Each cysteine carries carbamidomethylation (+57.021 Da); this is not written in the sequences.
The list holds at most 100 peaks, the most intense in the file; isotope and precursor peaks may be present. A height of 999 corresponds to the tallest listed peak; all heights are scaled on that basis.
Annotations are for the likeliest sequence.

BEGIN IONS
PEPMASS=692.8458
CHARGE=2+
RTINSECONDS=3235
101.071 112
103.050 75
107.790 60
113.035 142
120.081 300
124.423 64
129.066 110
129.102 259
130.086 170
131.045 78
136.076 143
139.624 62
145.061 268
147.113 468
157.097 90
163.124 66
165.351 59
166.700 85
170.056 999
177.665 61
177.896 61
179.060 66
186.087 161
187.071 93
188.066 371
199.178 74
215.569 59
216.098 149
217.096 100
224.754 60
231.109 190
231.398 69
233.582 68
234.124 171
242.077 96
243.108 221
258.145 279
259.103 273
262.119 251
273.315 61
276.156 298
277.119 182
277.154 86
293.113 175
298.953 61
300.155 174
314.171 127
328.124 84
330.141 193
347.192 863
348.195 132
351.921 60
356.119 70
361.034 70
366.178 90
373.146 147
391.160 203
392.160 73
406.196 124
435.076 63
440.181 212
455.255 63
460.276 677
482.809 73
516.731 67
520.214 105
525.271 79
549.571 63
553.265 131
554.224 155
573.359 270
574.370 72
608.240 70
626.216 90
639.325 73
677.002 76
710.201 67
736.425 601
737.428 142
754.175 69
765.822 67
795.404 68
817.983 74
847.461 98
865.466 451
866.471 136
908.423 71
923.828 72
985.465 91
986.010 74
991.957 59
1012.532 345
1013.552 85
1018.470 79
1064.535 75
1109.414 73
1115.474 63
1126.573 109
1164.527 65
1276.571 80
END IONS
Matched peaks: 147.113 y1, 276.156 y2, 347.192 y3, 460.276 y4, 573.359 y5, 736.425 y6, 865.466 y7, 1012.532 y8, 1126.573 y9, 131.045 b1, 188.066 b2, 259.103 b3, 373.146 b4, 520.214 b5, 129.102 y1-H2O, 130.086 y1-NH3, 258.145 y2-H2O, 847.461 y7-H2O, 170.056 b2-H2O, 356.119 b4-NH3, 103.050 a1, 231.109 a3, 101.071 internal-GA-CO, 129.066 internal-GA, 186.087 internal-AN, 234.124 internal-NF-CO, 243.108 internal-GAN, 262.119 internal-NF, 277.119 internal-FE, 277.154 internal-YI, 293.113 internal-EY, 314.171 internal-IAE, 391.160 internal-NFE, 406.196 internal-EYI, 440.181 internal-FEY, 553.265 internal-FEYI, 554.224 internal-NFEY, 120.081 F immonium, 136.076 Y immonium, 348.195 y3 isotope, 392.160 internal-NFE isotope, 737.428 y6 isotope, 866.471 y7 isotope
Putative IDs:
- [+43.0058]-SGANFEYIIAEK (prob. 99%)
Modifications: carbamylation on the N-terminus
Formula: C62H93N15O21
Calculated mass: 1383.6670 Da
Precursor mass error: +7.2 ppm
Intensity explained: 69%
Bond coverage: 11 of 11
Protein: Enoyl-CoA hydratase, mitochondrial (ECHS1, P30084)
Organism: Homo sapiens

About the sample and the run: The sample derives from Homo sapiens. Recorded for this sample: clinical group: histologically normal; time: adult; material: heart; extract: basic reversed-phase peptide fractionation; method: basic reversed-phase fractionation, LTQ Orbitrap Velos; fraction: 01. Fragmentation by HCD.